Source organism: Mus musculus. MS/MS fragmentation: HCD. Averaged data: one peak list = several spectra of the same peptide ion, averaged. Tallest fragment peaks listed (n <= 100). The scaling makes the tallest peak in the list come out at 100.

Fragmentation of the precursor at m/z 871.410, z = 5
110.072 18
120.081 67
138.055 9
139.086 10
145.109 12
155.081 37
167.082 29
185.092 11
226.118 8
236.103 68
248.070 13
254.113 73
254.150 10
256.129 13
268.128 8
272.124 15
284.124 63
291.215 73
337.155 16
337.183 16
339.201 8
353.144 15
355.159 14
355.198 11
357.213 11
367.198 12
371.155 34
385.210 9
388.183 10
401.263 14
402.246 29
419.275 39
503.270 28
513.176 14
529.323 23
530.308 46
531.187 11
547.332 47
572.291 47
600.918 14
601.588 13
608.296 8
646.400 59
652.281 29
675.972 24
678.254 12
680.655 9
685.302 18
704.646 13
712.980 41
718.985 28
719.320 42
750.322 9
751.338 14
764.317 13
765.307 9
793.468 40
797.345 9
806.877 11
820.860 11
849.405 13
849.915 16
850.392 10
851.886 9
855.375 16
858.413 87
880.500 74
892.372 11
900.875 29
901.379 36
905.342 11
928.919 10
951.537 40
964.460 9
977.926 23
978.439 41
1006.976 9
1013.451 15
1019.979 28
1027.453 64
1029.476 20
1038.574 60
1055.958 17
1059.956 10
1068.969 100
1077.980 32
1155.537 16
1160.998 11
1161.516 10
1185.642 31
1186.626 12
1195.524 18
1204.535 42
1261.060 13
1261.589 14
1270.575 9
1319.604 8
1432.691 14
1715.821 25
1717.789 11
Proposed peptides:
1) [iTRAQ4plex]-SRDS[Phospho]PTGSSGSFHLC[Carbamidomethyl]PGVTPSSIVPGESC[Carbamidomethyl]FSASFVQQK[iTRAQ4plex] (0.45)
2) [iTRAQ4plex]-SRDSPTGSSGS[Phospho]FHLC[Carbamidomethyl]PGVTPSSIVPGESC[Carbamidomethyl]FSASFVQQK[iTRAQ4plex] (0.30)
3) [iTRAQ4plex]-SRDSPTGSS[Phospho]GSFHLC[Carbamidomethyl]PGVTPSSIVPGESC[Carbamidomethyl]FSASFVQQK[iTRAQ4plex] (0.15)
4) [iTRAQ4plex]-SRDSPTGS[Phospho]SGSFHLC[Carbamidomethyl]PGVTPSSIVPGESC[Carbamidomethyl]FSASFVQQK[iTRAQ4plex] (0.10)
These differ only in where the modification sits.
Organism: Mus musculus
Interpreted peaks (top candidate):
- H immonium, 110.072
- F immonium, 120.081
- whole tag, 145.109
- int PG, 155.081
- int PS-H2O, 167.082
- int PS, 185.092
- int SC[Carbamidomethyl], 248.070
- int PSS-H2O, 254.113
- int PGV, 254.150
- int PTG, 256.129
- int PSS, 272.124
- int PGE, 284.124
- y_1, 291.215
- int PGVT, 355.198
- int PGES, 371.155
- int VTPS, 385.210
- y_2-H2O, 401.263
- y_2-NH3, 402.246
- y_2, 419.275
- b_3, 503.270
- y_3-H2O, 529.323
- y_3-NH3, 530.308
- int PGESC[Carbamidomethyl], 531.187
- y_3, 547.332
- b_4-H3PO4, 572.291
- b_15^3, 600.918
- y_4, 646.400
- b_17^3, 652.281
- int PGESC[Carbamidomethyl]F, 678.254
- b_18^3, 685.302
- b_19^3, 718.985
- b_19^3 13C, 719.320
- b_20^3, 751.338
- b_13^2, 764.317
- y_5, 793.468
- b_14^2, 820.860
- y_14-H2O^2, 849.405
- y_14-NH3^2, 849.915
- b_15-H3PO4^2, 851.886
- y_14^2, 858.413
- y_6, 880.500
- b_15-NH3^2, 892.372
- b_15^2, 900.875
- b_15^2 13C, 901.379
- b_17-H3PO4^2, 928.919
- y_7, 951.537
- b_17^2, 977.926
- b_17^2 13C, 978.439
- b_18^2, 1027.453
- y_8, 1038.574
- b_19-H2O^2, 1068.969
- b_19^2, 1077.980
- b_21-H2O^2, 1160.998
- b_21-NH3^2, 1161.516
- y_9, 1185.642
- y_9 13C, 1186.626
- b_22-H2O^2, 1204.535
- b_23-H2O^2, 1261.060
- b_24^2, 1319.604
- y_11, 1432.691
- y_14, 1715.821